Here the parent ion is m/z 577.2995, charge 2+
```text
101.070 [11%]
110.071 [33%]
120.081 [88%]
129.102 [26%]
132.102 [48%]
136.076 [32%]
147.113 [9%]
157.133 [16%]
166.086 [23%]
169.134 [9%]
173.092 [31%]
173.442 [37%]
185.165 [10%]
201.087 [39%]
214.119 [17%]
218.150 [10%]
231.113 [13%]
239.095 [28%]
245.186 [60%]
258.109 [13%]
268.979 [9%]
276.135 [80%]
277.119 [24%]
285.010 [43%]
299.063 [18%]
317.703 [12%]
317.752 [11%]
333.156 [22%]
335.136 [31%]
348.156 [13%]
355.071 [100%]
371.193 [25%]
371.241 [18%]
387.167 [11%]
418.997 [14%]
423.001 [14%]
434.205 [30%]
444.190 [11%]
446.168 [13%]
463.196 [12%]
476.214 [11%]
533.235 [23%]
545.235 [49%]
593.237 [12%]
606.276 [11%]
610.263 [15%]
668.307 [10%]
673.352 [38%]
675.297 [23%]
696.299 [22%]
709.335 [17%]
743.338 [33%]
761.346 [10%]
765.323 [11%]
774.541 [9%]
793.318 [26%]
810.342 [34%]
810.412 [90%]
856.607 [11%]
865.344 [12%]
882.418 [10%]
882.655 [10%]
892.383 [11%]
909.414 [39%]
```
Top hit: AEFQGYNVLL (0.99)
Chemical formula: C54H80N12O16; Calculated mass: 1152.5815 Da; Precursor neutral mass: 1152.584 Da
Peak identities: 132.102 y1, 245.186 y2, 201.087 b2, 348.156 b3, 476.214 b4, 533.235 b5, 696.299 b6, 810.342 b7, 909.414 b8, 793.318 b7-NH3, 892.383 b8-NH3, 173.092 a2, 668.307 a6, 333.156 FQG internal, 335.136 GYN internal, 434.205 GYNV internal, 463.196 QGYN internal, 101.070 imm(Q), 120.081 imm(F), 136.076 imm(Y)

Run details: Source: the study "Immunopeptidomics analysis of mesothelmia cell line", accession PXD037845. The biological material was derived from Homo sapiens. No protease was added before measurement. Acquisition instrument: Orbitrap Fusion.